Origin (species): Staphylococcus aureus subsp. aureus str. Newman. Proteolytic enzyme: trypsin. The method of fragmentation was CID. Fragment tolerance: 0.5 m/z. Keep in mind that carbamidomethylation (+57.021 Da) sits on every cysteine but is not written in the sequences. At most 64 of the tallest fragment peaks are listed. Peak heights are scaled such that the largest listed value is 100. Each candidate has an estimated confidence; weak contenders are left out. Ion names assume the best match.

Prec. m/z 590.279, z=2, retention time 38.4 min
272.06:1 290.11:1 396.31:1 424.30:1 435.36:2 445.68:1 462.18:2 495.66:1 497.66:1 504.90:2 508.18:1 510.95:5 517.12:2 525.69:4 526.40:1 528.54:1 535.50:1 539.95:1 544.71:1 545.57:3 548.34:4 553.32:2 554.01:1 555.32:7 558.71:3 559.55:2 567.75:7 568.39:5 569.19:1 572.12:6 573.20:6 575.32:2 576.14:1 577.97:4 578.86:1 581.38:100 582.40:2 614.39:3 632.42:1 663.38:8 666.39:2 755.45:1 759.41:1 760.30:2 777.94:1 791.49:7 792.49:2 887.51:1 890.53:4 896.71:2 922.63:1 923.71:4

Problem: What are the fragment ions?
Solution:
548.34  y4
663.38  y5 +D
791.49  y6 +K
890.53  y7 +V
614.39  b5-H2O
581.38  precursor-H2O^2
792.49  y6+i

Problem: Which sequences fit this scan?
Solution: ECVKDLMER
Certainty: 99%
Lower-ranked matches: -

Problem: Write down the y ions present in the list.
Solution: y4, y5, y6 and y7.

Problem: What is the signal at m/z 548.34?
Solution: m/z 548.34 represents y4, namely the last 4 residues (LMER), charge 1+.